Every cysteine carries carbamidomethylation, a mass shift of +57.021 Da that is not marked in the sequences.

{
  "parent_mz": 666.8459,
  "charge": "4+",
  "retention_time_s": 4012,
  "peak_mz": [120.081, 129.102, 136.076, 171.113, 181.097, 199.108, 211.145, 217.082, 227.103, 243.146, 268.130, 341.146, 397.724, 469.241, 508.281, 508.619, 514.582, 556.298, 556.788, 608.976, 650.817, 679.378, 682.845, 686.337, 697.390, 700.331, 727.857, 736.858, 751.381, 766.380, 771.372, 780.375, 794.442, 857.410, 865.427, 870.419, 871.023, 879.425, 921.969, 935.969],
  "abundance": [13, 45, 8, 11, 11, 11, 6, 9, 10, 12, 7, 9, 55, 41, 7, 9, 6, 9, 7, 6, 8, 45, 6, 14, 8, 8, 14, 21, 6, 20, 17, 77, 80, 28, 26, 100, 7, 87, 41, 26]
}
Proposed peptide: DEALRDASRAASGATSPTIPENKPLP
P(correct): 0.90
Lower-ranked matches: none close
Molecular formula: C112H186N34O41
Precursor error: +1.1 ppm
Cleavages seen: 9 of 25
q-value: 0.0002
Source protein: Tumor protein D54 isoform X1 (LOC113501754, A0A7E5WF38)
Neutral mass: 2663.354 Da
Order taken from the database: D1-D6, S8-G13, P17-T18, E21-P26
Identified fragments:
| m/z | ion |
|---|---|
| 171.11 | internal-PT-28 |
| 181.10 | internal-PT-18 |
| 199.11 | internal-PT |
| 211.15 | y2-18 |
| 217.08 | a2 |
| 227.10 | internal-PE |
| 243.15 | internal-NK |
| 341.15 | internal-PEN |
| 397.72 | y7^2 |
| 469.24 | internal-PENK |
| 650.82 | b13^2 |
| 679.38 | y6-18 |
| 686.34 | b14^2 |
| 697.39 | y6 |
| 700.33 | b6 |
| 727.86 | b15-18^2 |
| 736.86 | b15^2 |
| 771.37 | b7 |
| 780.38 | b16^2 |
| 794.44 | y7 |
| 870.42 | b18-18^2 |
| 879.43 | b18^2 |
| 935.97 | b19^2 |

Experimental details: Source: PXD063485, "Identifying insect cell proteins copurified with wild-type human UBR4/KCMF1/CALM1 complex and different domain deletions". Organism: Trichoplusia ni. The sample: strain: High Five cells; material: purified recombinant human UBR4/KCMF1/CALM1 complex with copurified insect proteins; extract: HisTrap affinity and size-exclusion purification. Peptides were generated by digestion with Asp-N. Measured on Orbitrap Exploris 480 (HCD).